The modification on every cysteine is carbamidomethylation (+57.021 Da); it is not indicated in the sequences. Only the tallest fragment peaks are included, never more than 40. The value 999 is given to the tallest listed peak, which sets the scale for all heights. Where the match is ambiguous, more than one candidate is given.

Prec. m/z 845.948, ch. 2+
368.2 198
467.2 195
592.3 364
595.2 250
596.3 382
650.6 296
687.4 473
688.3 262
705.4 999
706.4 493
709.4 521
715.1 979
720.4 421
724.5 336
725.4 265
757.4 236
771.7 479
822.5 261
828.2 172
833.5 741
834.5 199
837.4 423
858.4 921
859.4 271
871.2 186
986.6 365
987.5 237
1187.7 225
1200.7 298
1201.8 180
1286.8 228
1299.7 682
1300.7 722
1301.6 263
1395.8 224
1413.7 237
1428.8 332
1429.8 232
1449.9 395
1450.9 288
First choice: IQYGGSVKPGNVVEIM
Confidence: 0.99
Modified residues: none
Elemental formula: C75H123N19O23S
Backbone bonds with an ion: 8 of 15
Source protein: Triosephosphate isomerase (tpiA, U1GGV1)
Protein positions: 215-230
Taxon: Cutibacterium granulosum
Peptide ends: one end was not made by the enzyme
Marked peaks:
* 705.4 = b7
* 715.1 = b14 2+
* 858.4 = y8
* 833.5 = b8
* 1299.7 = b13
* 706.4 = b7 iso1
* 771.7 = b15 2+
* 687.4 = b7-H2O
* 837.4 = p-H2O 2+
* 1449.9 = y14
* 986.6 = y9
* 1428.8 = b14
* 1200.7 = b12
* 650.6 = b13 2+
* 1450.9 = y14 iso1
* 859.4 = y8 iso1
* 1429.8 = b14 iso1
* 1286.8 = y13
* 834.5 = b8 iso1
* 1201.8 = b12 iso1

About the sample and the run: Taxonomy: Cutibacterium granulosum DSM 20700. The peptides come from proteins digested with trypsin. For these measurements the instrument was Orbitrap Fusion Lumos and fragmentation was done by CID. Fragment masses are of low resolution, good to about 0.5 m/z.